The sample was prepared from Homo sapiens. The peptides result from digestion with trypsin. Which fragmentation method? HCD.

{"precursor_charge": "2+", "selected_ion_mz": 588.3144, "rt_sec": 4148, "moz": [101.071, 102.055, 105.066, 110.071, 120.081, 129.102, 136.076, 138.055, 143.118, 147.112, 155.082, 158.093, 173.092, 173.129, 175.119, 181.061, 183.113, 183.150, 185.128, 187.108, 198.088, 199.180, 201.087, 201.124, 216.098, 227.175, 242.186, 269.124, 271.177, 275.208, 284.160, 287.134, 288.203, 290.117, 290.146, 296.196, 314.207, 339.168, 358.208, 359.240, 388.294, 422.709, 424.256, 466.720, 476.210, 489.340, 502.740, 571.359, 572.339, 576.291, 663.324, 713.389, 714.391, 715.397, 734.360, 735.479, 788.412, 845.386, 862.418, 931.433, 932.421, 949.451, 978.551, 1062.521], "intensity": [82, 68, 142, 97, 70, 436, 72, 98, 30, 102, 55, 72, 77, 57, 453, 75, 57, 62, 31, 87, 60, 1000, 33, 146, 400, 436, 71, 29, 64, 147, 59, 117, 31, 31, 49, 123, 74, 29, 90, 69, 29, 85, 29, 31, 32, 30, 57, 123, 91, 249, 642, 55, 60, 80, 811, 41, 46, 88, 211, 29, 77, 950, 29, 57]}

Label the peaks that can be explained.
199.180 a2+; 949.451 y9+; 734.360 y7+; 663.324 y6+; 175.119 y1+; 227.175 b2+; 216.098 internal SQ; 576.291 y5+; 862.418 y8+; 201.124 internal LS; 296.196 b3-H2O+; 287.134 internal SQA; 845.386 y8-NH3+; 422.709 y8-H2O++; 101.071 Imm-Q; 932.421 y9-NH3+; 314.207 b3+; 158.093 y1-NH3+; 359.240 y3+; 271.177 y2-NH3+; 198.088 internal SQ-H2O; 173.129 internal LS-CO; 183.113 internal LS-H2O; 185.128 internal AL; 288.203 y2+; 466.720 y9-NH3++; 269.124 internal SQA-H2O; 424.256 b4-H2O+; 931.433 y9-H2O+

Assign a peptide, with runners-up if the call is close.
LLSQASGC(+57.02)ALR - very strong

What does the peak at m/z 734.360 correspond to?
m/z 734.360, ion y7+, the last 7 residues (ASGCALR), charge 1+.

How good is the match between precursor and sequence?
Theoretical m/z 588.3137; mass error +1.2 ppm.